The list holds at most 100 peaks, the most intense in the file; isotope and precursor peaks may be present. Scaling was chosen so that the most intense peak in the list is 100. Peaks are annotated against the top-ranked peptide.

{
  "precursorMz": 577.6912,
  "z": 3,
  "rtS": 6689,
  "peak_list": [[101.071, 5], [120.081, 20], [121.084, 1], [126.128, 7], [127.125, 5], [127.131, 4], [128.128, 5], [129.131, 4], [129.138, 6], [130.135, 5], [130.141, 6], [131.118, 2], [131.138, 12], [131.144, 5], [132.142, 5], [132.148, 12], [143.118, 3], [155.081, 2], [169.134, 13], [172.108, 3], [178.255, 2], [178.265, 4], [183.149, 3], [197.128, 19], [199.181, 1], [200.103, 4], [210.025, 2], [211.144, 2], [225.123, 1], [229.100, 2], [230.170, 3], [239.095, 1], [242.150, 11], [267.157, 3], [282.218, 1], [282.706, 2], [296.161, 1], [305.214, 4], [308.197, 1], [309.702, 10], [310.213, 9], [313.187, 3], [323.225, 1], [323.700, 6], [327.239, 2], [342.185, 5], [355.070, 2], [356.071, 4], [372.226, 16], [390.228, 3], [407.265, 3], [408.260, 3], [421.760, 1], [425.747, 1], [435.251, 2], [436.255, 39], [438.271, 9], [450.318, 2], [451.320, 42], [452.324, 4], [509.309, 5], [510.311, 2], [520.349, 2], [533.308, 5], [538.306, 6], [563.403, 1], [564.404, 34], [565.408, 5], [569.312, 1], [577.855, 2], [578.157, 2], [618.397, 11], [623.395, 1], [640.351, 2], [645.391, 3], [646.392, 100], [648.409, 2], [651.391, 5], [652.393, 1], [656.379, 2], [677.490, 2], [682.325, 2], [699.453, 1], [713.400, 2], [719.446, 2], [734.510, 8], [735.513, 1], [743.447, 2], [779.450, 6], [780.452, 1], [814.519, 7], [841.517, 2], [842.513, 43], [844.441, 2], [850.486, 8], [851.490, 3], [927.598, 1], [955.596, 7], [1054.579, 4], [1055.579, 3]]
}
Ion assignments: 451.320 y1, 564.404 y2, 282.706 y2²⁺, 677.490 y3, 734.510 y4, 229.100 b2, 342.185 b3, 538.306 b5, 651.391 b6, 779.450 b7, 850.486 b8, 1054.579 b10, 510.311 a5, 623.395 a6, 308.197 PIP internal, 310.213 IPV internal, 313.187 IQA internal, 407.265 PIPV internal, 438.271 PVIQ internal, 509.309 PVIQA internal, 520.349 PIPVI internal, 648.409 PIPVIQ internal, 656.379 PVIQAF internal, 101.071 imm. Q, 120.081 imm. F, 305.214 cleaved tag, 126.128 reporter, 127.125 reporter, 127.131 reporter, 128.128 reporter, 129.131 reporter, 129.138 reporter, 130.135 reporter, 130.141 reporter, 131.138 reporter, 131.144 reporter, 132.142 reporter, 132.148 reporter, 121.084 imm. F 13C, 452.324 y1 13C, 565.408 y2 13C, 652.393 b6 13C, 735.513 y4 13C, 780.452 b7 13C, 851.490 b8 13C, 1055.579 b10 13C
Interpretation: MPIPVIQAFGILK[TMTpro]
Confidence: almost certain
Also possible: -
Modifications: a TMTpro tag on K13; Elemental formula: C77[13C]7H140N16[15N]2O18S; Calculated monoisotopic mass: 1730.0489 Da; Precursor error: +1.6 ppm; Explained intensity: 44%; Cleavages seen: 10 of 12; Protein match: Fumarate hydratase, mitochondrial (Fh, P97807); Species: Mus musculus; Order taken from the database: M1-P2, P4-V5

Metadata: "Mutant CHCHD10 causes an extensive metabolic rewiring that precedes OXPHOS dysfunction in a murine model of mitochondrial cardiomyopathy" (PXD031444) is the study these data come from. Organism(s): Mus musculus. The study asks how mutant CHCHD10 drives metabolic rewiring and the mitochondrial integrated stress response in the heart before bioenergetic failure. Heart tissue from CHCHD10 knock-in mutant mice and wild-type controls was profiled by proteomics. The sample: material: heart. Proteins were proteolysed with trypsin. How were the spectra acquired? On Orbitrap Fusion Lumos, using HCD.